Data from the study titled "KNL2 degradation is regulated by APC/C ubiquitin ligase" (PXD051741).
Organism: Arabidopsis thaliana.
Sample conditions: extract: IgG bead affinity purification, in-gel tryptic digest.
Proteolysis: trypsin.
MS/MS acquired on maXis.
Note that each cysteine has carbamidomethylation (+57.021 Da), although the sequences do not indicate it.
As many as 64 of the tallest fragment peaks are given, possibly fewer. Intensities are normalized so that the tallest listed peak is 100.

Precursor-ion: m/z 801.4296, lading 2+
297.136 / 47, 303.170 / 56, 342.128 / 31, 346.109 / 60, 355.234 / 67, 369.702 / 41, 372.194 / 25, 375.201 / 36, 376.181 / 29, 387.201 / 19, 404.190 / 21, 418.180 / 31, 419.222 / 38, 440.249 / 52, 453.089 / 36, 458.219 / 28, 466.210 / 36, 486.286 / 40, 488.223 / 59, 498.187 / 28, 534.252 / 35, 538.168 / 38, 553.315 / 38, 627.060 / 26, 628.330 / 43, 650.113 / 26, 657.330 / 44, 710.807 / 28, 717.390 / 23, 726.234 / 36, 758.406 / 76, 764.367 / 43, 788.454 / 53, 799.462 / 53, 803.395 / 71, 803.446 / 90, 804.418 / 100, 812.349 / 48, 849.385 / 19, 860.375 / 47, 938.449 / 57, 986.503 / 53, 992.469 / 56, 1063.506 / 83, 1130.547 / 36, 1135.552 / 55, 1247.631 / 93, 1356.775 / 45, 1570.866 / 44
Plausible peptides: {"QLLLAAIDMVDANSK": 0.90}
PTMs: none; Molecular formula: C69H120N18O23S; Calculated monoisotopic mass: 1600.8494 Da; Mass error: -3.0 ppm; Explained intensity: 21%; Neutral mass: 1600.845 Da
What each peak is: 355.23 [b3]; 419.22 [y4]; 488.22 [y9-NH3^2+]; 534.25 [y5]; 764.37 [y7]; 992.47 [y9]; 1063.51 [y10]; 1247.63 [y12]